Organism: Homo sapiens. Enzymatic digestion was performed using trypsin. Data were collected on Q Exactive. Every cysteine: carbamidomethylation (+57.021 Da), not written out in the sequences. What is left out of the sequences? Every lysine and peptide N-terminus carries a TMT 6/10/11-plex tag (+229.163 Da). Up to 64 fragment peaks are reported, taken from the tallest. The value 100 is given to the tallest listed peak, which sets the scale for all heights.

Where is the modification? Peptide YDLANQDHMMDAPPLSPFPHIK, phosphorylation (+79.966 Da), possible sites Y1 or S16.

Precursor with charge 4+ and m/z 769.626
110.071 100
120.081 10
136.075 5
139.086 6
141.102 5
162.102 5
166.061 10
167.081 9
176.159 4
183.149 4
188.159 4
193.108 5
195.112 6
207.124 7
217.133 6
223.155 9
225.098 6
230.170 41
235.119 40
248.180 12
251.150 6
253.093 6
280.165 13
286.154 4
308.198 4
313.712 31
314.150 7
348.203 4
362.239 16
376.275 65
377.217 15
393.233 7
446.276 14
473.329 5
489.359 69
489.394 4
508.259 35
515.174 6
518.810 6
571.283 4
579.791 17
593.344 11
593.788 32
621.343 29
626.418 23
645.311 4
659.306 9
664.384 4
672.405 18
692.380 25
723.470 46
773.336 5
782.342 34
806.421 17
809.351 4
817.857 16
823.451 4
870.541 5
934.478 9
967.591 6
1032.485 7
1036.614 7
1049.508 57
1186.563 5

The site turns out to be S16: YDLANQDHMMDAPPLS(ph)PFPHIK. Evidence: b2 at 508.259, b11++ at 782.342 and b7 at 1049.508. Fits S16. Does not fit Y1.

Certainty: 99%
Annotated peaks: 110.071 is immonium H, 120.081 is immonium F, 136.075 is immonium Y, 195.112 is internal-PP, 207.124 is internal-PH-CO, 223.155 is internal-HI-CO, 225.098 is internal-DH-CO, 230.170 is whole tag, 235.119 is internal-PH, 251.150 is internal-HI, 253.093 is internal-DH, 308.198 is internal-PPL, 313.712 is y3++, 348.203 is internal-PHI, 362.239 is y4++, 376.275 is y1, 393.233 is b1, 489.359 is y2, 508.259 is b2, 515.174 is internal-DHMM, 518.810 is y7-H3PO4++, 593.344 is a3, 593.788 is b8++, 621.343 is b3, 626.418 is y3, 659.306 is b9++, 664.384 is a4, 672.405 is y10-H3PO4++, 692.380 is b4, 723.470 is y4, 773.336 is b11-H2O++, 782.342 is b11++, 806.421 is b5, 809.351 is b12-NH3++, 817.857 is b12++, 870.541 is y5, 934.478 is b6, 967.591 is y6, 1032.485 is b7-NH3, 1036.614 is y7-H3PO4, 1049.508 is b7, 1186.563 is b8